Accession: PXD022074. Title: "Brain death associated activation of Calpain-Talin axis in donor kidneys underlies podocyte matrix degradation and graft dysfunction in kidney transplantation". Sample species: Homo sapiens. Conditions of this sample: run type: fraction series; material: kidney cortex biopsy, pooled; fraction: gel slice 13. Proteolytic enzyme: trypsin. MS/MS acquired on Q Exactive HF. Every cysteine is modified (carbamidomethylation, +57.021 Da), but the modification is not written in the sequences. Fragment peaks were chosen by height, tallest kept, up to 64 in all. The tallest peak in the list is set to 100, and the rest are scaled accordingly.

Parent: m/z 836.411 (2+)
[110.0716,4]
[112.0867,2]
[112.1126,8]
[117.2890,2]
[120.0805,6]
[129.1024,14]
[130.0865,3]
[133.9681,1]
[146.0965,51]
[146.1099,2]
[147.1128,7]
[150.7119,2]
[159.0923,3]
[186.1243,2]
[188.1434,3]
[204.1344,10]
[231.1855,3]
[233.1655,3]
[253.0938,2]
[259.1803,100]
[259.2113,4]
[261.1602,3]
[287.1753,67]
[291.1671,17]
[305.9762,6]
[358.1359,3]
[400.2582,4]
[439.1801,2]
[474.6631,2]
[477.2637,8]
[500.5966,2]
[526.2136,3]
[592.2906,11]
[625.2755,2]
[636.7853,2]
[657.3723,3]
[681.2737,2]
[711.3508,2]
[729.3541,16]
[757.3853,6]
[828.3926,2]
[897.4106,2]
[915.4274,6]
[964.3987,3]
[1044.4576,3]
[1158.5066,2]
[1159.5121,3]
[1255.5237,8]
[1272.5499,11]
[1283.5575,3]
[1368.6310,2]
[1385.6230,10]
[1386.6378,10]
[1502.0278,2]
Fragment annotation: imm. H = 110.0716, a1 = 112.1126, imm. F = 120.0805, y1-H2O = 129.1024, y1-NH3 = 130.0865, y1 = 147.1128, imm. W = 159.0923, y2-H2O = 186.1243, y2 = 204.1344, internal FI-CO = 233.1655, internal HD = 253.0938, a2 = 259.1803, internal FI = 261.1602, b2 = 287.1753, y3 = 291.1671, internal NNE = 358.1359, b3 = 400.2582, y5 = 477.2637, y6 = 592.2906, y11 2+ = 636.7853, y7-H2O = 711.3508, y7 = 729.3541, b6 = 757.3853, y8-H2O = 897.4106, y8 = 915.4274, y9 = 1044.4576, y10 = 1158.5066, y10 13C = 1159.5121, y11-NH3 = 1255.5237, y11 = 1272.5499, y12-NH3 = 1368.6310, y12 = 1385.6230, y12 13C = 1386.6378
Call: [+26.0157]-IFINNEWHDSVSGK (highly likely, 90%)
Modifications: an acetaldehyde adduct on the N-terminus | Monoisotopic mass: 1670.8053 Da | Intensity explained: 78% | Backbone bonds with an ion: 11 of 13 | Precursor neutral mass: 1670.807 Da | Order taken from the database: I1-F2, S10-V11